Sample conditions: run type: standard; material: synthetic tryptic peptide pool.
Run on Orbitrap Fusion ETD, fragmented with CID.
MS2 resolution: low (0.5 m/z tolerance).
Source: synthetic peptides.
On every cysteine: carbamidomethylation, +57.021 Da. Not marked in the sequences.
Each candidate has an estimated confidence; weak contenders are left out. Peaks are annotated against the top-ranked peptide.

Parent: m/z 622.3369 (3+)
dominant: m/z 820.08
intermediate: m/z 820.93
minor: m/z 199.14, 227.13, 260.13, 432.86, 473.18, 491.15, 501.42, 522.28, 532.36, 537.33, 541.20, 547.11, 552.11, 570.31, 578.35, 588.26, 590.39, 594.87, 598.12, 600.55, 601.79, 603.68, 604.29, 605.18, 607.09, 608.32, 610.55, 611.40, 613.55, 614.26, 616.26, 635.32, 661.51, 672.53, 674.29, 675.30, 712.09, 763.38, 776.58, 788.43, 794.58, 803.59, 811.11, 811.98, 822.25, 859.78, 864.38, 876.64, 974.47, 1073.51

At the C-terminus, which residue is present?
K (lysine).

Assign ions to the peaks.
199.14 = a2, 227.13 = b2, 260.13 = y2, 522.28 = y4, 635.32 = y5, 661.51 = y11++, 712.09 = y12++, 776.58 = y13++, 803.59 = b14++, 811.11 = y14-H2O++, 820.08 = y14++, 876.64 = y15++

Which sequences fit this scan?
IISETSKIETQIM[Oxidation]DIK
How sure: 0.99

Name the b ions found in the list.
b2 and b14.

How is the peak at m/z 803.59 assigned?
You are looking at b14++ at m/z 803.59, which corresponds to the first 14 residues (IISETSKIETQIMD), charge 2+.

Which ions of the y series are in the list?
y2, y4, y5, y11, y12, y13, y14 and y15.